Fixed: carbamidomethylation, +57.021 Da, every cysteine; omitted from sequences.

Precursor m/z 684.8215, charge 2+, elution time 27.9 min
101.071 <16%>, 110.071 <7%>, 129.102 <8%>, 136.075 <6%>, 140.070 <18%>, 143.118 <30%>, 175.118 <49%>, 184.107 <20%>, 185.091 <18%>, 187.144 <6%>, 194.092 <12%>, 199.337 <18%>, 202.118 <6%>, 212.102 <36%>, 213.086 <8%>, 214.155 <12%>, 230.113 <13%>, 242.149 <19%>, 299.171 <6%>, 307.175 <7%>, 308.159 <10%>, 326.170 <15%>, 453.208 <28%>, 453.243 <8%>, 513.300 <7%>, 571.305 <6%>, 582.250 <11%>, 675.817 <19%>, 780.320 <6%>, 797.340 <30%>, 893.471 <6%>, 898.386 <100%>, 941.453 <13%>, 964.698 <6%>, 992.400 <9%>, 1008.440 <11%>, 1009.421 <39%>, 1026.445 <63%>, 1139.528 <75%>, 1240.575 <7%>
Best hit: QTLQTNTEYDR
P(correct): 0.99
Alternatives: n/a
Calculated monoisotopic mass: 1367.6317 Da | Precursor mass error: -2.4 ppm | Matched intensity: 74% | Cleavages seen: 8 of 10 | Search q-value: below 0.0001 | Precursor neutral mass: 1367.628 Da | Stretches of unproven order: N6-T7, Y9-D10
Fragment annotation: 175.118 [y1] | 453.208 [y3] | 582.250 [y4] | 797.340 [y6] | 898.386 [y7] | 1026.445 [y8] | 1139.528 [y9] | 1240.575 [y10] | 230.113 [b2] | 780.320 [y6-NH3] | 1008.440 [y8-H2O] | 1009.421 [y8-NH3] | 212.102 [b2-H2O] | 213.086 [b2-NH3] | 326.170 [b3-NH3] | 453.243 [b4-H2O] | 101.071 [a1] | 202.118 [a2] | 675.817 [precursor-H2O++] | 214.155 [int LQ-CO] | 242.149 [int LQ] | 136.075 [imm Y]

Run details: The sample was taken from Schistosoma mansoni. Dissected worm fragments were sonicated, denatured with RapiGest, reduced, alkylated and trypsin-digested; 700 ng of peptides per run were separated over a 90 min gradient on a Q Exactive HF in positive mode with Top16 DDA. Recorded for this sample: material: esophageal fragment of adult worm; time: adult, 45 days after mouse infection. For digestion, trypsin was used. Source instrument: Q Exactive HF.